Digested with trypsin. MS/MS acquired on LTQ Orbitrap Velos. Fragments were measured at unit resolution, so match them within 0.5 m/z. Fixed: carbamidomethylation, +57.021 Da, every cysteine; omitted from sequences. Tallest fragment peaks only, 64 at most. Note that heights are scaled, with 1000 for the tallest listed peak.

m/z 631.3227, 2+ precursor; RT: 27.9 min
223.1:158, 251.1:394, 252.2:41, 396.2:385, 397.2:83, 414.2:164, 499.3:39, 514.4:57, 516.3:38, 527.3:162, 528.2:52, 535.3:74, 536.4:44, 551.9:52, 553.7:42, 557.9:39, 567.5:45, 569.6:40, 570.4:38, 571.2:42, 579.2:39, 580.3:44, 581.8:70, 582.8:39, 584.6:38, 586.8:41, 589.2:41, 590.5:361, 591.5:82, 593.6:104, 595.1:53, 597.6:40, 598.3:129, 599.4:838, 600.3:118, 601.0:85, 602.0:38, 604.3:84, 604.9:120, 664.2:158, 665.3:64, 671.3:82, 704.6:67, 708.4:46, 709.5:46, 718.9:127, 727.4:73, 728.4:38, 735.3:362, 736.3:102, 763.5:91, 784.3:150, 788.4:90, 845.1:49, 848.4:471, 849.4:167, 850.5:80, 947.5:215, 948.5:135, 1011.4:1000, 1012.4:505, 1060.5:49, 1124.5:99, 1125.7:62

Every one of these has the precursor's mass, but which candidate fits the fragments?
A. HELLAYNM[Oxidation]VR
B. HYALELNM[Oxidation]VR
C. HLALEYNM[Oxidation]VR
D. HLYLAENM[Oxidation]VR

D; HLYLAENM[Oxidation]VR. Compare the matched b and y ions: 3 for A, 3 for B, 6 for C and 11 for D.

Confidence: 0.99
Peak identities: 223.1 (a2), 251.1 (b2), 396.2 (b3-H2O), 397.2 (b3-H2O iso1), 414.2 (b3), 499.3 (a4), 527.3 (b4), 528.2 (b4 iso1), 535.3 (y4), 580.3 (b5-H2O), 598.3 (b5), 664.2 (y5), 665.3 (y5 iso1), 727.4 (b6), 728.4 (b6 iso1), 735.3 (y6), 736.3 (y6 iso1), 848.4 (y7), 849.4 (y7 iso1), 1011.4 (y8), 1012.4 (y8 iso1), 1124.5 (y9), 1125.7 (y9 iso1)